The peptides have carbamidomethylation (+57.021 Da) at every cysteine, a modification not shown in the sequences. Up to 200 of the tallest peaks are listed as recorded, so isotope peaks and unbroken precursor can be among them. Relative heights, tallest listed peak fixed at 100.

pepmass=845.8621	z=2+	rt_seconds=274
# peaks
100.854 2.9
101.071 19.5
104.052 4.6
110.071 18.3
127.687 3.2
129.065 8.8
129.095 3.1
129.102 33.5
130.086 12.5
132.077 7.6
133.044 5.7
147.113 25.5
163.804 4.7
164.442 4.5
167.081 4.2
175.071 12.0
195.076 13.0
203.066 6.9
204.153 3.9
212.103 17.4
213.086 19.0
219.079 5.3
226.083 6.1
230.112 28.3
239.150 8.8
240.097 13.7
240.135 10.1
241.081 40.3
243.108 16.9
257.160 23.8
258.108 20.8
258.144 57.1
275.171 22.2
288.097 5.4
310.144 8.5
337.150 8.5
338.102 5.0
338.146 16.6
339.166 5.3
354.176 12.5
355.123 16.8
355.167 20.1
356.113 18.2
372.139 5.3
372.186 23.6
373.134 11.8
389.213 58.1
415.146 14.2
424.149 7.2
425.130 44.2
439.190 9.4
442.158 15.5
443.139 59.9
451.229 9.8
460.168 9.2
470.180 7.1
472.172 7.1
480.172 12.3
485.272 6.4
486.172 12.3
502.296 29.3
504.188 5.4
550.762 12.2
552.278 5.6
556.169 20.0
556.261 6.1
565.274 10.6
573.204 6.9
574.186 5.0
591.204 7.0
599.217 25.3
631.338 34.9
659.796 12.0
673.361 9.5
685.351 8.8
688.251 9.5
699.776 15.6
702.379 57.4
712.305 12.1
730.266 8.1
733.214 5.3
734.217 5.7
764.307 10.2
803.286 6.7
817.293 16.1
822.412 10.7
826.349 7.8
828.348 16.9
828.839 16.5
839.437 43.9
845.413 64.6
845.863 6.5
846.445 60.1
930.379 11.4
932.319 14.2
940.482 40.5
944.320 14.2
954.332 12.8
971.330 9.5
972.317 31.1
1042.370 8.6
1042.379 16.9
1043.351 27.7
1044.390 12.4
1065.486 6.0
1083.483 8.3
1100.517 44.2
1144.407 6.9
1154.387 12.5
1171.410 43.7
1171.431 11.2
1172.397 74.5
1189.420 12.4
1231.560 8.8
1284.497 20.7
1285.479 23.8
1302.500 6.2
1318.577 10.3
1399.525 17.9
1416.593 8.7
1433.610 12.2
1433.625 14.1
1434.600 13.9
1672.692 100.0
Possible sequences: {"QEDSMCTHAEINQK": "99%"}
Molecular formula: C66H107N21O27S2 | Calculated mass: 1689.7087 Da | Precursor mass error: +0.6 ppm | Backbone bonds with an ion: 12 of 13 | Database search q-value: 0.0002 | Precursor neutral mass: 1689.710 Da
Fragment ions:
147.11,y1
275.17,y2
389.21,y3
502.30,y4
631.34,y5
702.38,y6
839.44,y7
940.48,y8
1100.52,y9
550.76,y9++
1231.56,y10
1318.58,y11
659.80,y11++
1433.61,y12
258.11,b2
373.13,b3
460.17,b4
591.20,b5
1189.42,b10
1302.50,b11
129.10,y1-H2O
130.09,y1-NH3
257.16,y2-H2O
258.14,y2-NH3
372.19,y3-NH3
485.27,y4-NH3
685.35,y6-NH3
822.41,y7-NH3
1083.48,y9-NH3
1416.59,y12-NH3
240.10,b2-H2O
241.08,b2-NH3
355.12,b3-H2O
356.11,b3-NH3
442.16,b4-H2O
443.14,b4-NH3
573.20,b5-H2O
574.19,b5-NH3
734.22,b6-NH3
971.33,b8-H2O
972.32,b8-NH3
486.17,b8-H2O++
1042.37,b9-H2O
1043.35,b9-NH3
1171.41,b10-H2O
1172.40,b10-NH3
1284.50,b11-H2O
1285.48,b11-NH3
1399.53,b12-NH3
699.78,b12-H2O++
101.07,a1
230.11,a2
845.86,p++
175.07,internal DS-CO
203.07,internal DS
219.08,internal SM
243.11,internal NQ
338.15,internal HAE
439.19,internal THAE
451.23,internal HAEI
470.18,internal CTHA
104.05,Imm-M
110.07,Imm-H
133.04,Imm-C(cam)

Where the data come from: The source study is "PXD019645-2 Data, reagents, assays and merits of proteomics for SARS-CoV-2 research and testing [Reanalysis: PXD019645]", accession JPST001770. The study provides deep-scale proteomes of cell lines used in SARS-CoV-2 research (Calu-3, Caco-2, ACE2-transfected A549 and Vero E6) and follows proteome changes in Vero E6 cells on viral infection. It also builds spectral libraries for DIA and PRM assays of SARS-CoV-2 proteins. The protein sample was treated with trypsin for digestion. Tandem mass spectra were obtained on Orbitrap Fusion Lumos.